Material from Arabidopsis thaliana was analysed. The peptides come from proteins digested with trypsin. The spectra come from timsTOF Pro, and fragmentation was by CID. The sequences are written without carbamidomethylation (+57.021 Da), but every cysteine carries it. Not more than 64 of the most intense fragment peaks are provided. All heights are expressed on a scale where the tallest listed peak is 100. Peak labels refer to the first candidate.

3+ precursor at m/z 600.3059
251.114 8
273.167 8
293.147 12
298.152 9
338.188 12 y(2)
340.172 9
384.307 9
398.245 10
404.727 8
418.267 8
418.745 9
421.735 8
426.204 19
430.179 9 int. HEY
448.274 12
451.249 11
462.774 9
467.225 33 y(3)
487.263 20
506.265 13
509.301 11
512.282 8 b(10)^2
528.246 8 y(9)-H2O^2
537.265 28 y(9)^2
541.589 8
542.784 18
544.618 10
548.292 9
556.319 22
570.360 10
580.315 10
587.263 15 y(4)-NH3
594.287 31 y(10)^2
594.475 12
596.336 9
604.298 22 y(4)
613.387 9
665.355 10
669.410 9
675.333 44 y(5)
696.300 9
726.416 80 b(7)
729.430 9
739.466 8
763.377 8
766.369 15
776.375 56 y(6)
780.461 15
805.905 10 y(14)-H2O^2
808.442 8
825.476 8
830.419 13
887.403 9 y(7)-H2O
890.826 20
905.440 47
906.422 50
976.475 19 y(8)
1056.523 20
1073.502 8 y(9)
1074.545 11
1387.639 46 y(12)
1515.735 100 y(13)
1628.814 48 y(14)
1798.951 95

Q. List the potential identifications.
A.
1) GIIKAENPAETAHEYR, 99%

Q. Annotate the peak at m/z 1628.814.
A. Ion: y(14). m/z: 1628.814. Corresponds to the last 14 residues (IKAENPAETAHEYR), charge 1+.

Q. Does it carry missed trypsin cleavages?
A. The sequence shows 1: after K4.

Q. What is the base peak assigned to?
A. m/z 1515.735 is y(13): the last 13 residues (KAENPAETAHEYR), charge 1+.

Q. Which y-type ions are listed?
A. y2, y3, y4, y5, y6, y8, y9, y10, y12, y13 and y14.